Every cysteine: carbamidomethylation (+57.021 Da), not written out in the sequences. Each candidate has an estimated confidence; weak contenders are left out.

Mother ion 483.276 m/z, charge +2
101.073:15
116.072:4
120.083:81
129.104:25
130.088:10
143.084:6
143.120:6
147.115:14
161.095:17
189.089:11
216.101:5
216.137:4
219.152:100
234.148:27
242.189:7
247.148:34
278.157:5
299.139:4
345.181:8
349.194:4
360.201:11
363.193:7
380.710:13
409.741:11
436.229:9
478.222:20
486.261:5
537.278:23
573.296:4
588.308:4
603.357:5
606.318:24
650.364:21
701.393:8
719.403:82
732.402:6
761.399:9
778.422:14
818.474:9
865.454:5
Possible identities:
* FVLKDESK	secure, 99%
Bonds covered: 7 of 7; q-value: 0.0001; Neutral mass: 964.537 Da
Peak labels: 120.08 [immonium F], 129.10 [y1-H2O], 130.09 [y1-NH3], 147.12 [y1], 216.14 [y2-H2O], 219.15 [a2], 234.15 [y2], 242.19 [internal-LK], 247.15 [b2], 345.18 [y3-H2O], 360.20 [y6++], 363.19 [y3], 409.74 [y7++], 478.22 [y4], 486.26 [internal-LKDE], 588.31 [y5-H2O], 603.36 [b5], 606.32 [y5], 701.39 [y6-H2O], 719.40 [y6], 732.40 [b6], 818.47 [y7]

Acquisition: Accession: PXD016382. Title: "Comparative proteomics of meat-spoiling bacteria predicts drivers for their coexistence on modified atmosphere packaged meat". Digestion of the proteins employed trypsin. How were the spectra acquired? On Q Exactive HF-X, using HCD.